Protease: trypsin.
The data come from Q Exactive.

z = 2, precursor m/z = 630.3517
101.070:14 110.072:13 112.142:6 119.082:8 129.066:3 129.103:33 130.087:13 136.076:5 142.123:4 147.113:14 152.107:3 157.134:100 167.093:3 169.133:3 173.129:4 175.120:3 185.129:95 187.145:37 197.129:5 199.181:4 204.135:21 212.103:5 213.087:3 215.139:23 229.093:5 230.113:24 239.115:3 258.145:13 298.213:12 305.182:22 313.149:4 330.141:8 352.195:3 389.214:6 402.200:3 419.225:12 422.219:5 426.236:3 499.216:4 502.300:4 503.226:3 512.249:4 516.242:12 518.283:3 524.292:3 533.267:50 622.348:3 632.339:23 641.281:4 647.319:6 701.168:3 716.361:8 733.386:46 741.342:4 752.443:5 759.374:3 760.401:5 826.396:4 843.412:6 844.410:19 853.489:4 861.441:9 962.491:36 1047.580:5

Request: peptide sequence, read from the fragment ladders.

For precursor m/z 630.3517 and charge 2+: neutral mass 1258.689 Da.

From a start of water plus a proton (19.018), the y ions read from the C-terminal end:
y1 147.113: +128.095 = K
y2 204.135: +57.022 = G
y3 305.182: +101.047 = T
y4 419.225: +114.043 = N
y5 533.267: +114.042 = N
y6 632.339: +99.072 = V
y7 733.386: +101.047 = T
y8 861.441: +128.055 = Q
y9 962.491: +101.050 = T
From the last y ion to the intact peptide (MH+): 297.21 = unidentified residues

b ladder, starting at 1.007 for a proton, read from the N-terminus:
b2 185.129: +184.122 = a gap that fits A + L/I (order open)
b3 298.213: +113.084 = L/I

Together the steps give [184.122 Da]LTQTVNNTGK, with each open stretch written as its mass. Any L could be I.

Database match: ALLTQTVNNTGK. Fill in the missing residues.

AL accounts for the 184.122 gap (calc. 184.121).
Peptide mass: 1258.688 Da (calculated).

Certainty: high, 99%
Fragment matches: imm Q 101.070, y1-H2O 129.103, y1-NH3 130.087, y1 147.113, a2 157.134, b2 185.129, LT-CO internal 187.145, LT-H2O internal 197.129, y2 204.135, TQ-H2O internal 212.103, LT internal 215.139, NN internal 229.093, TQ internal 230.113, b3 298.213, y3 305.182, NNT internal 330.141, y4-NH3 402.200, y4 419.225, y8-H2O^2+ 422.219, y5-NH3 516.242, y5 533.267, y6 632.339, y7-NH3 716.361, y7 733.386, y8-NH3 844.410, y8 861.441, y9 962.491